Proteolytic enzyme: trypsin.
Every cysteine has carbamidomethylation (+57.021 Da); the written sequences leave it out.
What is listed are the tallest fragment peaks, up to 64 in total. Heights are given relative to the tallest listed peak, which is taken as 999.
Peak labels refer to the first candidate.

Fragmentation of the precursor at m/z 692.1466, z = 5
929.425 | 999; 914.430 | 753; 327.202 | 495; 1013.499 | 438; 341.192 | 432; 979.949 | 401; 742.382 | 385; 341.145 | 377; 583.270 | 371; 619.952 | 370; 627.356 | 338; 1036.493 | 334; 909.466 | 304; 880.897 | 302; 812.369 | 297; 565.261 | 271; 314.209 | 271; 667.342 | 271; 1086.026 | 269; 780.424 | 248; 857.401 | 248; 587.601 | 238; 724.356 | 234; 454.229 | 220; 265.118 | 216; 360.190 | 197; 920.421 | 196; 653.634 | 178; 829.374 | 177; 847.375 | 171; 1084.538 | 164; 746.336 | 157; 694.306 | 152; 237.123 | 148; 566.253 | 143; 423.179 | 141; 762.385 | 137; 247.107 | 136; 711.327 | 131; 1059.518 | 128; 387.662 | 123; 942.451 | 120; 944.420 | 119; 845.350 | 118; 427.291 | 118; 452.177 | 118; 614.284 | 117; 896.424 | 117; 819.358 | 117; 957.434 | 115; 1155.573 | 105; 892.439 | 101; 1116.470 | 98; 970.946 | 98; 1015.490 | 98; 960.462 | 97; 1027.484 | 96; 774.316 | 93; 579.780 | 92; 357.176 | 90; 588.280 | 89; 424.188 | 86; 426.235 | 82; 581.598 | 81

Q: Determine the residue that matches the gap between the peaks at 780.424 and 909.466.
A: Gap of 129.042 observed, consistent with residue mass 129.043 for glutamate (E).

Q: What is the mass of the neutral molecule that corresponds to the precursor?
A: Subtract 1.00728 from the m/z and multiply the result by 5: 3455.697 Da.

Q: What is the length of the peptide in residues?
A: The peptide has 32 residues.

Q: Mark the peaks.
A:
y3 +HGK: 341.192
y6 +TGK: 627.356
y7 +D: 742.382
y8 +N[Deamidated]: 857.401
y9 +G: 914.430
y10 +V: 1013.499
y11 +A: 1084.538
y16^2: 812.369
y17^2 +H: 880.897
y17^3: 587.601
y18^2 +P: 929.425
y18^3: 619.952
y19^2 +T: 979.949
y19^3: 653.634
y20^2 +I: 1036.493
y21^2 +V: 1086.026
y21^3: 724.356
b3 +VVQ: 327.202
b6 +PEN: 667.342
b7 +L: 780.424
b8 +E: 909.466
y9-H2O: 896.424
y18-H2O^2: 920.421
y19-H2O^2: 970.946
y20-H2O^2: 1027.484
b8-NH3: 892.439
b10-H2O: 1155.573
int YT-CO: 237.123
int YT-H2O: 247.107
int YT: 265.118
int TIV: 314.209
int PEN: 341.145
int ENL: 357.176
int TIVI: 427.291
int VQPE: 454.229
int PENLE: 583.270
int PENLEY: 746.336

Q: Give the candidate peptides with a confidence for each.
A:
#1 VVQPENLEYTIVITPHSGEEHAVGN[Deamidated]DTGKHGK, probability 0.99

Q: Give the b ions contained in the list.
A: b3, b6, b7 and b8.